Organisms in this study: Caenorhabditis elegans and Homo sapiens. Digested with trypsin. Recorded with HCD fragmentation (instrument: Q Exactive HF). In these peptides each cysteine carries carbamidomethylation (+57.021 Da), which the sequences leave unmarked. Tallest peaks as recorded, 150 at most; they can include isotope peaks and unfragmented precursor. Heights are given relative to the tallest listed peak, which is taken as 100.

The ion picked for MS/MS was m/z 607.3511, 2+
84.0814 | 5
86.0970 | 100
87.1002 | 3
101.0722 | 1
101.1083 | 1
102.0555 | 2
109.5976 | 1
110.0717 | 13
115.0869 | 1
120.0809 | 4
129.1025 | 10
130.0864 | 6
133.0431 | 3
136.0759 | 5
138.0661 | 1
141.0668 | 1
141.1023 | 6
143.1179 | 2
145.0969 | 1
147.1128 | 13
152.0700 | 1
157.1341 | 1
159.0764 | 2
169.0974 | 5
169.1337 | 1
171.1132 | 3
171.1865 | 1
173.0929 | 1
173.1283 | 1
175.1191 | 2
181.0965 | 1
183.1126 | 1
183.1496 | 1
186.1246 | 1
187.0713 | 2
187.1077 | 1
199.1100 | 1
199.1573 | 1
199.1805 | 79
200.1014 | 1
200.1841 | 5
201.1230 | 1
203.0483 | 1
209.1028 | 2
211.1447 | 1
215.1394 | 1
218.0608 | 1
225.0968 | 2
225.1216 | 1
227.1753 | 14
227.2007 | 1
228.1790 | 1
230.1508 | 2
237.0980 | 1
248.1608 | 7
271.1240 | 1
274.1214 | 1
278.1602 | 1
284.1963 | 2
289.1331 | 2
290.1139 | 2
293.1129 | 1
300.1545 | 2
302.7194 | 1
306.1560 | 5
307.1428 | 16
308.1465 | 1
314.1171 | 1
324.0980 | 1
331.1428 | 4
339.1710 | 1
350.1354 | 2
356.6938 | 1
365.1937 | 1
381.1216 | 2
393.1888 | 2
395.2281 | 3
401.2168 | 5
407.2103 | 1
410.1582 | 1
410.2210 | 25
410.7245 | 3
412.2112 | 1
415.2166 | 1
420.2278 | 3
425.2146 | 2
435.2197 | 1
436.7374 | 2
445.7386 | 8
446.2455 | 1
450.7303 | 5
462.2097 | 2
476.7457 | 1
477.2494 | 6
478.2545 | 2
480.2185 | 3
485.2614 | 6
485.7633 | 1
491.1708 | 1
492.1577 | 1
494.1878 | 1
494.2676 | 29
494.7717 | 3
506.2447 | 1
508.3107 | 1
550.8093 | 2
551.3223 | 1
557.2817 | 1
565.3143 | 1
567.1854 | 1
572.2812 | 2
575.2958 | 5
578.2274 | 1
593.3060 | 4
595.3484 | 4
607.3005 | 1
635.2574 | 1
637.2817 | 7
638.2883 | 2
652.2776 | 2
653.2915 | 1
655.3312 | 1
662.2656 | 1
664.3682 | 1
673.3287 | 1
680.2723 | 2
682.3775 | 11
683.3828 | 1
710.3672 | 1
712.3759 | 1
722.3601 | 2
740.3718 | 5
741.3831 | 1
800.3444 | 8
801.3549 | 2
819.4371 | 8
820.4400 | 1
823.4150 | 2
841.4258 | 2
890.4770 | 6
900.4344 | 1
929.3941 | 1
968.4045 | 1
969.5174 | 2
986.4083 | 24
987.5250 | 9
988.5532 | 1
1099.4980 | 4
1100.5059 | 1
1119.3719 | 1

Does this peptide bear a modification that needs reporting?
No, none.

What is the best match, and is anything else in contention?
ILPAHSSLFTK
Certainty: 99%

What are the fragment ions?
y_1 (147.1128); y_2 (248.1608); y_3 (395.2281); y_4 (508.3107); y_5 (595.3484); y_6 (682.3775); y_7 (819.4371); y_7^2 (410.2210); y_8 (890.4770); y_8^2 (445.7386); y_9 (987.5250); y_9^2 (494.2676); y_10^2 (550.8093); b_2 (227.1753); y_1-H2O (129.1025); y_1-NH3 (130.0864); y_2-H2O (230.1508); y_6-H2O (664.3682); y_7-H2O^2 (401.2168); y_8-H2O^2 (436.7374); y_9-H2O (969.5174); y_9-H2O^2 (485.2614); a_2 (199.1805); int(PA-CO) (141.1023); int(PA) (169.0974); int(SL-CO) (173.1283); int(SL-H2O) (183.1126); int(LP-CO) (183.1496); int(SL) (201.1230); int(AH) (209.1028); int(LP) (211.1447); int(HS) (225.0968); int(PAH) (306.1560); int(PAHS) (393.1888); int(HSSL) (425.2146); int(PAHSS) (480.2185); int(PAHSSL) (593.3060); imm. K-NH3 (84.0814); imm. L/I (86.0970); imm. K (101.1083); imm. H (110.0717); imm. F (120.0809); imm. L/I 13C (87.1002); a_2 13C (200.1841); b_2 13C (228.1790); y_7^2 13C (410.7245); y_9-H2O^2 13C (485.7633); y_9^2 13C (494.7717); y_6 13C (683.3828); y_7 13C (820.4400)
Likely co-fragmented peptide: IIGEYCGLCK [z=2] - b_3 (284.1963); y_2 (307.1428); y_3 (420.2278); y_4 (477.2494); y_5 (637.2817); y_6 (800.3444); y_8 (986.4083); y_9 (1099.4980)